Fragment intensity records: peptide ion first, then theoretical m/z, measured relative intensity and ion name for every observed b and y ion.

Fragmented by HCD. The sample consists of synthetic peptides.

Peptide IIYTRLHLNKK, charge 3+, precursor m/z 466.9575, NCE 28
147.113 4 y1
227.175 7 b2
275.208 2 y2
389.251 3 y3
454.793 1 y7 2+
502.335 3 y4
505.317 6 y8 2+
586.849 100 y9 2+
626.880 1 b10 2+
639.394 1 y5
643.391 44 y10 2+
897.531 2 b7

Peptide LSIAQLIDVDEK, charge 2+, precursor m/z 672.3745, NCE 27
147.113 61 y1
201.123 100 b2
276.155 23 y2
314.207 17 b3
385.245 14 b4
391.182 21 y3
480.256 9 y8 2+
490.251 9 y4
513.303 20 b5
572.316 22 y10 2+
605.278 36 y5
718.362 62 y6
831.446 64 y7
959.504 50 y8
1030.542 71 y9
1230.658 21 y11

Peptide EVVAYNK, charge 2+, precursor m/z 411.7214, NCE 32
147.113 18 y1
229.118 14 b2
261.156 59 y2
297.666 6 y5 2+
424.219 53 y3
495.256 100 y4
594.325 50 y5
676.330 4 b6
693.393 1 y6

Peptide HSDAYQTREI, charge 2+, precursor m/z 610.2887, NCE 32
225.098 39 b2
340.125 10 b3
411.162 9 b4
417.246 4 y3
480.220 5 b8 2+
518.293 5 y4
544.741 13 b9 2+
574.226 4 b5
646.352 7 y5
702.284 4 b6
803.332 1 b7
809.415 18 y6
880.452 36 y7
995.479 57 y8
1082.511 100 y9

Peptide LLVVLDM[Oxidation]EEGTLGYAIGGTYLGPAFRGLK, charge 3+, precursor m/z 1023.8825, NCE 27
227.175 100 b2
326.244 95 b3
423.253 5 y8 2+
425.312 47 b4
473.319 4 y4
479.795 2 y9 2+
538.396 13 b5
561.327 2 y10 2+
640.362 5 y12 2+
653.423 2 b6
668.872 14 y13 2+
725.414 8 y14 2+
760.933 9 y15 2+
788.478 6 y7
800.459 3 b7
842.464 4 y16 2+
845.499 18 y8
870.975 17 y17 2+
927.517 11 y18 2+
929.501 3 b8
958.583 6 y9
978.041 5 y19 2+
1006.552 33 y20 2+
1071.073 22 y21 2+
1121.647 5 y10
1135.594 20 y22 2+
1209.112 25 y23 2+
1266.626 72 y24 2+
1279.716 4 y12
1323.168 63 y25 2+
1329.697 4 b12
1336.737 21 y13
1372.702 34 y26 2+
1520.858 4 y15
1740.943 3 y17

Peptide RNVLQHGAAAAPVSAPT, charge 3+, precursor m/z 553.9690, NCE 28
120.066 1 y1
217.118 100 y2
271.151 1 b2
288.155 4 y3
370.220 1 b3
374.714 1 b6 2+
375.187 1 y4
403.225 2 b7 2+
438.744 4 b8 2+
474.256 8 y5
474.262 8 b9 2+
483.304 1 b4
509.781 16 b10 2+
545.299 40 b11 2+
571.309 1 y6
593.826 3 b12 2+
611.362 2 b5
643.360 6 b13 2+
686.876 4 b14 2+
713.383 7 y8
722.394 2 b15 2+
748.421 1 b6
805.443 1 b7
876.480 1 b8
947.517 1 b9
1018.554 1 b10
1089.591 7 b11

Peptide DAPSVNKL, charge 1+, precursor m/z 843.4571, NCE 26
260.197 7 y2
371.156 4 b4
374.240 45 y3
470.225 8 b5
473.308 9 y4
584.267 10 b6
657.393 100 y6
712.362 8 b7
728.430 48 y7

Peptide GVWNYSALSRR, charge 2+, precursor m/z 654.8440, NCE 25
157.097 10 b2
175.119 100 y1
343.176 19 b3
426.738 21 y7 2+
457.219 21 b4
483.759 9 y8 2+
531.336 13 y4
576.799 85 y9 2+
602.373 9 y5
620.283 24 b5
626.333 14 y10 2+
689.405 38 y6
852.469 11 y7
891.436 8 b8
966.512 16 y8
978.468 12 b9
1134.569 61 b10
1152.591 51 y9

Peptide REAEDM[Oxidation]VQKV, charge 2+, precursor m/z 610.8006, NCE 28
246.181 44 y2
286.151 2 b2
374.240 10 y3
374.650 19 b6 2+
424.184 9 b7 2+
473.308 2 y4
486.231 7 b4
488.214 3 b8 2+
552.261 6 b9 2+
601.258 33 b5
620.344 12 y5
735.371 3 y6
748.293 40 b6
847.361 60 b7
864.413 1 y7
935.450 1 y8
975.420 100 b8
1064.493 1 y9
1103.515 2 b9

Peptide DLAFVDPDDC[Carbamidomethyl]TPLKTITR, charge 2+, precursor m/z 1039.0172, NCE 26
175.119 3 y1
229.118 8 b2
276.167 2 y2
300.155 30 b3
389.251 3 y3
447.224 33 b4
490.298 11 y4
546.292 18 b5
602.821 3 y10 2+
618.393 3 y5
661.319 21 b6
708.861 100 y12 2+
766.375 24 y13 2+
815.909 14 y14 2+
828.530 12 y7
873.399 1 b8
889.443 25 y15 2+
924.962 18 y16 2+
929.578 2 y8
981.504 16 y17 2+
988.426 5 b9
1089.609 15 y9
1204.635 8 y10
1249.504 2 b11
1319.662 1 y11
1416.715 49 y12
1531.742 17 y13
1630.811 4 y14